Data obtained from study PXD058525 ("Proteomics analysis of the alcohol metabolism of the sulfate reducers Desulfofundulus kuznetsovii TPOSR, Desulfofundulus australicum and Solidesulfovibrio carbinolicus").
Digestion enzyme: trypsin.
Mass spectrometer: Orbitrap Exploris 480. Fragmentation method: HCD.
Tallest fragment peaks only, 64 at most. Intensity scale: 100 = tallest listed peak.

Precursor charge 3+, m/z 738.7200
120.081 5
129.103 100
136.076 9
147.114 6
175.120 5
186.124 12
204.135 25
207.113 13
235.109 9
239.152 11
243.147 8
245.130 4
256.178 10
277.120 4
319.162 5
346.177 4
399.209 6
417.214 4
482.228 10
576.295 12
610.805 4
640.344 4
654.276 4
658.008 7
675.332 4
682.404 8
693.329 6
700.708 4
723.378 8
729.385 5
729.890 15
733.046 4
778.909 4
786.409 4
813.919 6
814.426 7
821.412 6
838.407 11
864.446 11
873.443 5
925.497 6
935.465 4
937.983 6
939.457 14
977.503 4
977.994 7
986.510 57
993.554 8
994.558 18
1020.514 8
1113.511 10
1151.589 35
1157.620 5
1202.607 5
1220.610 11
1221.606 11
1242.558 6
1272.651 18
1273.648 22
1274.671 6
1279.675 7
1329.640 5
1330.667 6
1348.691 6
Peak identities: 175.120: y(1), 399.209: y(3), 682.404: y(6), 925.497: y(8), 1151.589: y(10), 576.295: y(10) 2+, 1279.675: y(11), 640.344: y(11) 2+, 813.919: y(14) 2+, 864.446: y(15) 2+, 937.983: y(16) 2+, 986.510: y(17) 2+, 658.008: y(17) 3+, 700.708: y(18) 3+, 243.147: b(3), 935.465: b(9), 1020.514: b(19) 2+, 977.503: y(17)-H2O 2+, 977.994: y(17)-NH3 2+, 1272.651: b(12)-NH3, 733.046: precursor-NH3 3+, 346.177: internal PFT, 417.214: internal PFTA, 693.329: internal PFTAFE, 120.081: immonium F, 814.426: y(14) 2+ isotope, 1273.648: b(12)-NH3 isotope
Interpretation: GGKPFTAFEKPENEGLIHSR (99%)
Modified residues: none; Formula: C99H152N28O30; Error: +6.9 ppm; Matched intensity: 41%; Bonds covered: 11 of 19; Measured neutral mass: 2213.138 Da; Residues whose order the peaks leave open: A7-E9, P11-E12, N13-E14, G15-I17, H18-S19
Further peaks fit a co-eluting peptide: VRPGIANIGDYDGK [z=2] - 147.114: y(1), 204.135: y(2), 256.178: b(2), 319.162: y(3), 482.228: y(4), 654.276: y(6), 993.554: b(10)